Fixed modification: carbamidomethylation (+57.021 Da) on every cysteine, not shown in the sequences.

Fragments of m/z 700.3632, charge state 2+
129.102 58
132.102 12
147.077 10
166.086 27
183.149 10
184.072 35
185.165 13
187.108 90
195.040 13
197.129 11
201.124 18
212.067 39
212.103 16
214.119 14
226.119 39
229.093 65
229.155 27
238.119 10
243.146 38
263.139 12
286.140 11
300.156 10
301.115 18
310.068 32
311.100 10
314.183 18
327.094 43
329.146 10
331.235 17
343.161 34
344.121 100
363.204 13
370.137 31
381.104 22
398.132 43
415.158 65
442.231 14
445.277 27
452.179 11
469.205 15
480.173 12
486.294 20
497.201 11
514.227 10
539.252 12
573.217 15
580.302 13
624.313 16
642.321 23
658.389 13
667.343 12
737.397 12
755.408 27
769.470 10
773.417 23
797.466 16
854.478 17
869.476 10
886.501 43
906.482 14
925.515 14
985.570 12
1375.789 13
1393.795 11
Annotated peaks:
132.102,y1 +L
331.235,y3 +KA
445.277,y4 +N
658.389,y6 +NV
773.417,y7 +D
886.501,y8 +I
985.570,y9 +V
229.093,b2 +NN
344.121,b3 +D
415.158,b4 +A
514.227,b5 +V
755.408,y7-H2O
869.476,y8-NH3
212.067,b2-NH3
327.094,b3-NH3
398.132,b4-NH3
497.201,b5-NH3
286.140,int(DAV)
301.115,int(NDA)
314.183,int(NKA)
329.146,int(DNV)
343.161,int(IDN)
442.231,int(VIDN)
Sequences that fit:
1. NNDAVIDNVNKAL 99%
Mods: none; Calculated mass: 1398.7103 Da; Precursor mass error: +1.1 ppm; Cleavages seen: 9 of 12; Precursor neutral mass: 1398.712 Da; Stretches of unproven order: N8-V9, K11-A12

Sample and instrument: Derived from Caenorhabditis elegans. Digestion of the proteins employed chymotrypsin.